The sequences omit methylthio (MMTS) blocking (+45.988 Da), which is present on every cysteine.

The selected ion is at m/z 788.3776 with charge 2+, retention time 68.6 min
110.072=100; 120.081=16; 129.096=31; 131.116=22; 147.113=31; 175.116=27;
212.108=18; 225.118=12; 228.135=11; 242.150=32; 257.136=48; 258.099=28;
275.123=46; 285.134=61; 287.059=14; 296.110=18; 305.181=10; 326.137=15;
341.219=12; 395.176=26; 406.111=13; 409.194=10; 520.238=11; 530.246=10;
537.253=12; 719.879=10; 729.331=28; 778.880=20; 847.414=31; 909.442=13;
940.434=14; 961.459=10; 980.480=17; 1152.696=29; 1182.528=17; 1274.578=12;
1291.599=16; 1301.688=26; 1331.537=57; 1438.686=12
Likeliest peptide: HFQTTNPNVQLCK
Confidence: 99%
Formula: C67H106N20O20S2; Monoisotopic mass: 1574.7334 Da; Precursor error: +4.6 ppm; Intensity explained: 43%; Cleavages seen: 9 of 12; Protein: Fatty acid synthase (FASN, P12276); Taxon: Gallus gallus; Measured neutral mass: 1574.741 Da; Residues the ladder does not order: Q3-T5, P7-N8
Assignments: {"imm H": 110.07, "imm F": 120.08, "y1": 147.11, "int(VQ)": 228.14, "int(QL)": 242.15, "b2": 285.13, "y2": 296.11, "int(VQL)": 341.22, "y3": 409.19, "y4": 537.25, "b6": 729.33, "y7": 847.41, "b8": 940.43, "y8": 961.46, "y11-NH3": 1274.58, "y12": 1438.69}

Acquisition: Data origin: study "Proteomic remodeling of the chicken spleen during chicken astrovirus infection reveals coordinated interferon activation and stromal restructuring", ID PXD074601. The sample was sourced from Gallus gallus. Conditions of this sample: strain: specific-pathogen-free White Leghorn; material: spleen; time: 4 days post-infection. Proteins were subjected to digestion with trypsin. The peptides were measured on Q Exactive.